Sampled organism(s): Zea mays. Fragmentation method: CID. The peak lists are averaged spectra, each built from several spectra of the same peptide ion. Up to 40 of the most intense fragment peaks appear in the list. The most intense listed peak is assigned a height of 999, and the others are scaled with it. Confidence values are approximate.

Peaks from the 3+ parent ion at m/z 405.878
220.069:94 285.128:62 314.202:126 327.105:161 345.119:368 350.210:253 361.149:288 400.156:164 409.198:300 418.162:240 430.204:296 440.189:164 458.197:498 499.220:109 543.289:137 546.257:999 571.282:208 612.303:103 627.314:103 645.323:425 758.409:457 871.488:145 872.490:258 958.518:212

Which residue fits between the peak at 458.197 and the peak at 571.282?
The distance between the peaks is 113.085, which fits the residue mass of leucine or isoleucine (L/I), 113.084.

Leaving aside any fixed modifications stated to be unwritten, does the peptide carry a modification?
Yes, carbamidomethylation on C2.

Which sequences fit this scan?
PC[+57.0215]SLLVHFDK (prob. 0.99)

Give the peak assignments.
546.257,y(4)
458.197,b(4)
758.409,y(6)
645.323,y(5)
345.119,b(3)
409.198,y(3)
430.204,a(4)
361.149,internal C[+57.0215]SL
350.210,internal LVH
958.518,y(8)
571.282,b(5)
400.156,internal HFD
440.189,b(4)-H2O
327.105,b(3)-H2O
871.488,y(7)
543.289,a(5)
314.202,internal SLL
499.220,internal VHFD
627.314,y(5)-H2O
285.128,internal HF